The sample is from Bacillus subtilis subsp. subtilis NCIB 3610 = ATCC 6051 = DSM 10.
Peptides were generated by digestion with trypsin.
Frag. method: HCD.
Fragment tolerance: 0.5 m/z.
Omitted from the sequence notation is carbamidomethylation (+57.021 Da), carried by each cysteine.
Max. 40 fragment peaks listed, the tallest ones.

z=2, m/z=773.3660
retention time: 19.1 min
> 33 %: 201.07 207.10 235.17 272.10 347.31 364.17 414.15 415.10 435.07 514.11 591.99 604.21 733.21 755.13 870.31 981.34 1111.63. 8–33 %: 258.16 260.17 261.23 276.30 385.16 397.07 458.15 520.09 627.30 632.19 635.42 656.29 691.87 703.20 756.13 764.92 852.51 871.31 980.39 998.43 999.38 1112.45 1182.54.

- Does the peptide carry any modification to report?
  No, none.

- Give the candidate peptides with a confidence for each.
  * YAEAIQHEEQAEK (confidence 99%)

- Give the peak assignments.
  a2	207.10
b2	235.17
y2-H2O	258.16
y2	276.30
y3	347.31
b3	364.17
b4	435.07
y4-NH3	458.15
a5	520.09
y10²⁺	591.99
y5	604.21
y11²⁺	656.29
y12²⁺	691.87
y6	733.21
y7	870.31
y7 isotope	871.31
y8-H2O	980.39
y8	998.43
y8 isotope	999.38
y9	1111.63
y9 isotope	1112.45
y10	1182.54

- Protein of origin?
  Nuclease SbcCD subunit C (sbcC, O06714), residues 296 to 308.